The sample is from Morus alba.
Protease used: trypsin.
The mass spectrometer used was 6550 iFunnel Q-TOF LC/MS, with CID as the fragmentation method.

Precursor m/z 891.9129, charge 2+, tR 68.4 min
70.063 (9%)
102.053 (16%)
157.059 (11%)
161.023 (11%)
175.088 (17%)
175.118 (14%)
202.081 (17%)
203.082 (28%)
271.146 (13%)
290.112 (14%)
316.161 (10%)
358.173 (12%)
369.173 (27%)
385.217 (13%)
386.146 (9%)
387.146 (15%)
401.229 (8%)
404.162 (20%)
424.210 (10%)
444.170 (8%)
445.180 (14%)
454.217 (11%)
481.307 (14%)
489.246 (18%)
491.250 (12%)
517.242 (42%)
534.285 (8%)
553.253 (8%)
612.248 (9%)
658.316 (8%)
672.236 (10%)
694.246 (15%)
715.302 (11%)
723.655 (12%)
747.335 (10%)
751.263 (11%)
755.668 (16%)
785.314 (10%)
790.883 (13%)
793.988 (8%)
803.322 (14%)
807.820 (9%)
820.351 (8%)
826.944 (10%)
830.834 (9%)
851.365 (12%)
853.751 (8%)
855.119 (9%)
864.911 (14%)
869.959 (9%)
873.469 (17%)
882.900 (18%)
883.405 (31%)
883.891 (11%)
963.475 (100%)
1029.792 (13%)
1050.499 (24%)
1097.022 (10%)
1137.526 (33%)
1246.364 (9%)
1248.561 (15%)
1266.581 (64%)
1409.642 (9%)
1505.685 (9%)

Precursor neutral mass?
Evaluating 2 × (m/z − 1.00728) gives 1781.811 Da.

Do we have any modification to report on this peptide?
The answer is no.

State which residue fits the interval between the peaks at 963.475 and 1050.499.
The difference is 87.024, which corresponds to serine (S), residue mass 87.032.

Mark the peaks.
175.118: y1 +R, 963.475: y8, 1050.499: y9 +S, 1137.526: y10 +S, 1266.581: y11 +E, 790.883: y14^2 +SNI, 203.082: b2 +AM, 290.112: b3 +S, 404.162: b4 +N, 517.242: b5 +I, 820.351: b8 +ESS, 401.229: y3-H2O, 1248.561: y11-H2O, 386.146: b4-H2O, 715.302: b7-H2O, 803.322: b8-NH3, 175.088: a2, 489.246: a5, 882.900: p-H2O^2, 883.405: p-NH3^2, 202.081: int. SN, 70.063: imm P

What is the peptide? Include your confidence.
  AMSNIESSPEGFNMLR (confidence 0.99)

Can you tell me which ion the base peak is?
m/z 963.475 is assigned as y8, that is, the last 8 residues (PEGFNMLR), charge 1+.